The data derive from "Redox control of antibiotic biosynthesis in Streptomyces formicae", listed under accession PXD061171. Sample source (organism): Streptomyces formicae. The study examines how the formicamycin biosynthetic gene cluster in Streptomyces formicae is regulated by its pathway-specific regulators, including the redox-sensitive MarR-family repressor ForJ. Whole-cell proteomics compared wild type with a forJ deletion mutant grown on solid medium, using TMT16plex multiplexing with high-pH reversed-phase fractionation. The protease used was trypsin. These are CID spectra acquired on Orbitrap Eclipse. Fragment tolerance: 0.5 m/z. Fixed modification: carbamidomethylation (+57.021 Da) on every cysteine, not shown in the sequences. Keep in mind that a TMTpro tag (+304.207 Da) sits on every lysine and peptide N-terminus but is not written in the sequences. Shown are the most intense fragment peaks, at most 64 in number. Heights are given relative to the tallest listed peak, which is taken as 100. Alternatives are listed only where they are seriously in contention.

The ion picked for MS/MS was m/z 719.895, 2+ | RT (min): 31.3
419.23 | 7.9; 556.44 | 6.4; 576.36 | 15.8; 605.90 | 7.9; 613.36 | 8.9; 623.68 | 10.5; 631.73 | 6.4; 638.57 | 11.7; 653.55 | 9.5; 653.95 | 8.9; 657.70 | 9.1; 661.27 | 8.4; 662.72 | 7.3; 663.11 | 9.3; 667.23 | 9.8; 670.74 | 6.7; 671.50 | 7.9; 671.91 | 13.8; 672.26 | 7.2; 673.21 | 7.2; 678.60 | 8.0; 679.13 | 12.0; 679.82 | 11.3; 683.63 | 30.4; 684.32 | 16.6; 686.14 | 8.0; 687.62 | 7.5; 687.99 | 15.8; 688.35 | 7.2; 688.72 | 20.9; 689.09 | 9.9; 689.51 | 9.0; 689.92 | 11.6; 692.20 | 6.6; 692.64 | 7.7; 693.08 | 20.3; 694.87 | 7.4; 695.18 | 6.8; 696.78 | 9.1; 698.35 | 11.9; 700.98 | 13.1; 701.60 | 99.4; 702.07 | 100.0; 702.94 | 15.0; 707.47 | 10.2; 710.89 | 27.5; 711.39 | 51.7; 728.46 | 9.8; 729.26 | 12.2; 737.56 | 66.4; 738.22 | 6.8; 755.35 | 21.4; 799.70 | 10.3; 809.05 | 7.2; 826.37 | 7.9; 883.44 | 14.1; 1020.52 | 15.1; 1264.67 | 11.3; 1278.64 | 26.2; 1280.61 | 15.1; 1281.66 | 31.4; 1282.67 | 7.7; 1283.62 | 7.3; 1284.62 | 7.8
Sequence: NHGAGPGQQLR
How sure: 0.99
Mods: only the fixed ones | Elemental formula: C54[13C]7H100N20[15N]2O18 | Calculated monoisotopic mass: 1437.7761 Da | Intensity explained: 17% | Bond coverage: 7 of 10 | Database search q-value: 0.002 | Protein's organism: Streptomyces formicae | Residues whose order the peaks leave open: P6-Q9
Annotated peaks: {"prec-H2O++": 710.89, "y7": 755.35, "b4": 684.32, "b9++": 576.36, "y10": 1020.52, "y9": 883.44, "y6": 698.35, "b10": 1264.67, "b4-NH3": 667.23, "b3": 613.36, "y8": 826.37, "b1": 419.23, "b2": 556.44}